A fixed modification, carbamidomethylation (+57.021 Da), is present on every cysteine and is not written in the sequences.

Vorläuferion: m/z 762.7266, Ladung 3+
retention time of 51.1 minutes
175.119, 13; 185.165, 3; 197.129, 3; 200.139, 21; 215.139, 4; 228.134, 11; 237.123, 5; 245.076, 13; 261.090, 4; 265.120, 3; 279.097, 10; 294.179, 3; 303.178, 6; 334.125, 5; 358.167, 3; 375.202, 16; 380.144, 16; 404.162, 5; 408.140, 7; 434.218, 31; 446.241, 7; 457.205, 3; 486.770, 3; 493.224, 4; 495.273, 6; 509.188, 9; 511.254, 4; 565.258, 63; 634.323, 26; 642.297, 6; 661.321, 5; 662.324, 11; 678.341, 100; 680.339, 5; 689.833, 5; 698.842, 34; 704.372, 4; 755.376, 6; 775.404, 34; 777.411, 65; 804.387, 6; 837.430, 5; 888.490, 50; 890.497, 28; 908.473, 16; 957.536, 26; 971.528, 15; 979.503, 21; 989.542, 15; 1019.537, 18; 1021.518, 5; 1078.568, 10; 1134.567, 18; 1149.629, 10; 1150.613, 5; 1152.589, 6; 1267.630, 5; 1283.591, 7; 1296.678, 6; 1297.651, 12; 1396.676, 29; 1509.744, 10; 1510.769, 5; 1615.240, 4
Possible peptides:
#1 IPIHNEAITYDELVLMMQR, confident, 99%
Chemical formula: C101H164N26O30S2; Monoisotopic mass: 2285.1548 Da; Mass error: +1.4 ppm; Source protein: PB1 domain-containing protein (NEZAVI_LOCUS13703, A0A9P0HPS4); Position in protein: 443-461; Observed mass: 2285.158 Da
Interpreted peaks: 175.119 y1, 197.129 internal IT-H2O, 215.139 internal IT, 237.123 internal TY-CO, 245.076 internal DE, 265.120 internal TY, 279.097 internal YD, 303.178 y2, 380.144 internal TYD, 408.140 internal YDE, 434.218 y3, 495.273 b9^2+, 509.188 internal TYDE, 565.258 y4, 634.323 b11^2+, 661.321 y5-NH3, 662.324 internal PIHNEA, 678.341 y5, 689.833 b12-H2O^2+, 698.842 b12^2+, 704.372 b6, 755.376 b13^2+, 775.404 b7, 777.411 y6, 888.490 b8, 890.497 y7, 971.528 b9-H2O, 989.542 b9, 1019.537 y8, 1134.567 y9, 1267.630 b11, 1396.676 b12, 1509.744 b13
Looks chimeric with: NLFAVAAVTDVEFK [z=2] - 228.134 b2, 294.179 y2, 375.202 b3, 446.241 b4, 837.430 y7, 908.473 y8, 979.503 y9, 1296.678 y12

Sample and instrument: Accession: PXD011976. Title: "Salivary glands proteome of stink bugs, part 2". The sample derives from Nezara viridula. Sample details: material: salivary glands; sex and stage: mature female; extract: soluble protein extract, trypsin digest. The protein sample was treated with trypsin for digestion. Mass spectrometer: Q Exactive Plus.